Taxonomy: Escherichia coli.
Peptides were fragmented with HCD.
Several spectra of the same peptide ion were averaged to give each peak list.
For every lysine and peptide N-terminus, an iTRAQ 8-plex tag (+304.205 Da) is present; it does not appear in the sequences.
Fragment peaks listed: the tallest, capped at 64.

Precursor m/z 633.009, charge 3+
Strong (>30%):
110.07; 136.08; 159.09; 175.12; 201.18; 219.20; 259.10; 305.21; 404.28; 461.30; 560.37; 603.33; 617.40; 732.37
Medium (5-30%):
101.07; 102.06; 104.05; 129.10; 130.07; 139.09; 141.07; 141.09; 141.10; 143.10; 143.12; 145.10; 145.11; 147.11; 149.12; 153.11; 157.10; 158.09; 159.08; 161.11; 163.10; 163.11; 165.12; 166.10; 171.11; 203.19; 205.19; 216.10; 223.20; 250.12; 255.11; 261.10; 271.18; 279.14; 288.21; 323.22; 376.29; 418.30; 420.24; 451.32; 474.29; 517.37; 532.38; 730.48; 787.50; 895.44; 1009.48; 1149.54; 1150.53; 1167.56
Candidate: VGVGLGTNYEEWLR
Probability correct: 99%
Close rivals: none close
PTMs: only the fixed ones
Elemental formula: C79[13C]7H133N22[15N]O25
Calculated monoisotopic mass: 1896.0048 Da
Explained intensity: 64%
Cleavages seen: 13 of 13
Species: Escherichia coli
Order not fixed by the main ion series: none
Ions assigned: 102.06 [Imm-E] | 129.10 [GV-CO internal] | 136.08 [Imm-Y] | 141.07 [GT-H2O internal] | 143.12 [GL-CO internal] | 157.10 [GV internal] | 158.09 [y(1)-NH3+] | 159.08 [GT internal] | 159.09 [Imm-W] | 171.11 [GL internal] | 175.12 [y(1)+] | 216.10 [TN internal] | 259.10 [EE internal] | 271.18 [y(2)-NH3+] | 288.21 [y(2)+] | 305.21 [tag ion] | 376.29 [a(1)+] | 404.28 [b(1)+] | 461.30 [b(2)+] | 474.29 [y(3)+] | 532.38 [a(3)+] | 560.37 [b(3)+] | 603.33 [y(4)+] | 617.40 [b(4)+] | 730.48 [b(5)+] | 732.37 [y(5)+] | 787.50 [b(6)+] | 895.44 [y(6)+] | 1009.48 [y(7)+] | 1149.54 [y(9)-H2O+] | 1150.53 [y(9)-NH3+] | 1167.56 [y(9)+]